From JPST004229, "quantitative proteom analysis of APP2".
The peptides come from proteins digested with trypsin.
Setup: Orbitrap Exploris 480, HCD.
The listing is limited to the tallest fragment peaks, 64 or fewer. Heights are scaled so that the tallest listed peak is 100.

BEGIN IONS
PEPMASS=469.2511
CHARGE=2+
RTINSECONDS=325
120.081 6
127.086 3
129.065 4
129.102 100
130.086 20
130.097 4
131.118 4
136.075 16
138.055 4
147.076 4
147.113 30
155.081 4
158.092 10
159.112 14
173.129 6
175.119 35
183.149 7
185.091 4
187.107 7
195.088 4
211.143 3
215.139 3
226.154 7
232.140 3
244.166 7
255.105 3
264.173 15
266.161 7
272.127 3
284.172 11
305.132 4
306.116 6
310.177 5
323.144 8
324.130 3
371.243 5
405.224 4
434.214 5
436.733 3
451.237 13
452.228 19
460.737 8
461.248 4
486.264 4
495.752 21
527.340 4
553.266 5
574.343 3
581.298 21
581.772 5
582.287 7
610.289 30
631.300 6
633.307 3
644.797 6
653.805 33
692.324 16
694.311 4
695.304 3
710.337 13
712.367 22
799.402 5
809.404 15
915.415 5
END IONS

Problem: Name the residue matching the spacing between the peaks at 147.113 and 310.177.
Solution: The observed gap, 163.064, agrees with the residue mass of tyrosine (Y), 163.063.

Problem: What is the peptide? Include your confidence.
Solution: KVEPSSYK, high

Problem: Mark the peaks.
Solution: 129.102 [y1-H2O]; 130.086 [y1-NH3]; 136.075 [Imm-Y]; 147.113 [y1]; 211.143 [b2-NH3]; 272.127 [int. PSS]; 310.177 [y2]; 460.737 [prec-NH3^2]; 581.298 [y5]; 692.324 [y6-H2O]; 710.337 [y6]; 809.404 [y7]

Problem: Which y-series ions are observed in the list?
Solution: y1, y2, y5, y6 and y7.

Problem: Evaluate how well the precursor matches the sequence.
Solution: That is an error of -4.3 ppm, since the calculated m/z is 469.2531.

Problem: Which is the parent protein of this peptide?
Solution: RNI-like superfamily protein (MFC19.17, Q9FHI6), residues 337 to 344; it is shared, with other genes numbering 1.